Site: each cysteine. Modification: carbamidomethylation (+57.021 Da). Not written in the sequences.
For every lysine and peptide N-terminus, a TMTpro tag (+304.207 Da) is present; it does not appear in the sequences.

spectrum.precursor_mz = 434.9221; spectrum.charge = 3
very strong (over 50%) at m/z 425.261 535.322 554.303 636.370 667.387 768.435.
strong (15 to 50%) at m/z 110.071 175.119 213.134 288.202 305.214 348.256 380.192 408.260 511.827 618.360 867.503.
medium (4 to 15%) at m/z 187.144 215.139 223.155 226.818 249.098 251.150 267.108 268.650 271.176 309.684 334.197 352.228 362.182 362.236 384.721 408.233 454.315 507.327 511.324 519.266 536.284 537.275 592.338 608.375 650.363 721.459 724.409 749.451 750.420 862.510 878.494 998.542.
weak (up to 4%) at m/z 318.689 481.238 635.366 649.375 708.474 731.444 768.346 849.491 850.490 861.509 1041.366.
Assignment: MVTLEHLR
Confidence in the match: secure, 99%
Mods: only the fixed ones
Elemental formula: C51[13C]7H100N14[15N]2O15S
Monoisotopic mass: 1301.7450 Da
Intensity explained: 82%
Measured neutral mass: 1301.744 Da
Residues the ladder does not order: none
Annotated peaks:
- imm. H, 110.07
- y1, 175.12
- TL-CO internal, 187.14
- y3++, 213.13
- TL internal, 215.14
- HL-CO internal, 223.16
- EH-H2O internal, 249.10
- HL internal, 251.15
- EH internal, 267.11
- y4-H2O++, 268.65
- y2-NH3, 271.18
- y2, 288.20
- tag ion, 305.21
- y5++, 334.20
- LEH-H2O internal, 362.18
- LEH internal, 380.19
- y6++, 384.72
- y3-NH3, 408.23
- a1, 408.26
- y3, 425.26
- TLEH internal, 481.24
- a2, 507.33
- b2, 535.32
- y4-NH3, 537.28
- y4, 554.30
- a3, 608.38
- b3-H2O, 618.36
- b3, 636.37
- y5-H2O, 649.38
- y5-NH3, 650.36
- y5, 667.39
- a4, 721.46
- b4-H2O, 731.44
- b4, 749.45
- y6-H2O, 750.42
- y6, 768.44
- y7-H2O, 849.49
- y7, 867.50
- b5, 878.49

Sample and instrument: Proteolysis was carried out with trypsin. These spectra were measured on Orbitrap Fusion Lumos.